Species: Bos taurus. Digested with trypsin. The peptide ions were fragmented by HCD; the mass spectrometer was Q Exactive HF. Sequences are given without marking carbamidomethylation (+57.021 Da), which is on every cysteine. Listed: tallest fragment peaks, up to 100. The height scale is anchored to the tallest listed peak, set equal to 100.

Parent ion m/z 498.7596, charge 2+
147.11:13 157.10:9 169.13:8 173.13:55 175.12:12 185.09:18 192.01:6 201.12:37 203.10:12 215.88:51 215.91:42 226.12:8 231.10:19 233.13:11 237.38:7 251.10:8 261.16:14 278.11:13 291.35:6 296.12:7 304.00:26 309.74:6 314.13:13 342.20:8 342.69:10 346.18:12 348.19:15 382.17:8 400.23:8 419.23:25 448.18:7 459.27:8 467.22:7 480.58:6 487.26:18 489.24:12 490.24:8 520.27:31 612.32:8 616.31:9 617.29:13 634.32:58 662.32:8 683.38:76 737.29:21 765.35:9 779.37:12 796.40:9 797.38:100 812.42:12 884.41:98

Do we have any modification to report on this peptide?
The answer is no.

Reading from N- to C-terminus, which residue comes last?
Residue: arginine (R).

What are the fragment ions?
175.12 is y1 +R; 400.23 is y3 +PQ; 487.26 is y4 +S; 683.38 is y6 +PV; 342.20 is y6^2; 812.42 is y7 +E; 185.09 is b2 +SP; 314.13 is b3 +E; 296.12 is b3-H2O; 157.10 is a2

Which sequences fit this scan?
SPEPVSPQR (confidence 99%)
Another precursor seems to contribute: LSYNTASNK (2+, m/z 499.25): 147.11 is y1; 201.12 is b2; 261.16 is y2; 348.19 is y3; 419.23 is y4; 520.27 is y5; 797.38 is y7; 884.41 is y8